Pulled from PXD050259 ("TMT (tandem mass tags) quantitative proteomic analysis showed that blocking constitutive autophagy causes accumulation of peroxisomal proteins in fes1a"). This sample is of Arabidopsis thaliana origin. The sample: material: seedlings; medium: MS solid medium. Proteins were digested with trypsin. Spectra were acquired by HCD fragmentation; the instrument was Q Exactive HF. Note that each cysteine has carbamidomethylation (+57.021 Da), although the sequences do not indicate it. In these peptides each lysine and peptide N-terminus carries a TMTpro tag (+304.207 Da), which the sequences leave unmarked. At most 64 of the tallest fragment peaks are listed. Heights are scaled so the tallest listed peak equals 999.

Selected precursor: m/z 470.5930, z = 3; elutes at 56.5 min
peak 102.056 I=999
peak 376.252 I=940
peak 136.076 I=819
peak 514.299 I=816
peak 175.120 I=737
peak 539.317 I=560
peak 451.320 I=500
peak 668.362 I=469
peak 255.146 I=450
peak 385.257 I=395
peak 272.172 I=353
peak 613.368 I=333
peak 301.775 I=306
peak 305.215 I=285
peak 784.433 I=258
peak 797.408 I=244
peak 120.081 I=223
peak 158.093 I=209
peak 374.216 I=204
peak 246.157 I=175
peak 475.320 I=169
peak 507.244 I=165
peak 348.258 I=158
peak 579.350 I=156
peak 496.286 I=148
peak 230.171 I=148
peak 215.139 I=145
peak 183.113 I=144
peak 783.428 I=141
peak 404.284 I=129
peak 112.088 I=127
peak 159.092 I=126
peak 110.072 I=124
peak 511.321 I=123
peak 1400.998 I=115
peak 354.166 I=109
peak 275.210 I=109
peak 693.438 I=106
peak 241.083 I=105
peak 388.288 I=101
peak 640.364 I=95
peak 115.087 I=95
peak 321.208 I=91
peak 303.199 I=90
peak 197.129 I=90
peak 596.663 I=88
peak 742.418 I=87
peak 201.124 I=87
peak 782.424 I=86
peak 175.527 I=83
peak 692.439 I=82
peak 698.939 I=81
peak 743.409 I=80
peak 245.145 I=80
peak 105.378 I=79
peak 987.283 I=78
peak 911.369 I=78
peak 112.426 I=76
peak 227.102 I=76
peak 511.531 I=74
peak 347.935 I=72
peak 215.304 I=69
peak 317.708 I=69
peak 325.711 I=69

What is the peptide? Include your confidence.
AYEEVELPR - near certain, 99%

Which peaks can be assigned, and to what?
m/z 102.056: imm(E)
m/z 376.252: b1
m/z 136.076: imm(Y)
m/z 514.299: y4
m/z 175.120: y1
m/z 539.317: b2
m/z 668.362: b3
m/z 255.146: y2-NH3
m/z 385.257: y3
m/z 272.172: y2
m/z 613.368: y5
m/z 305.215: cleaved tag
m/z 797.408: b4
m/z 158.093: y1-NH3
m/z 348.258: a1
m/z 496.286: y4-H2O
m/z 112.088: imm(R-NH3)
m/z 511.321: a2
m/z 640.364: a3
m/z 742.418: y6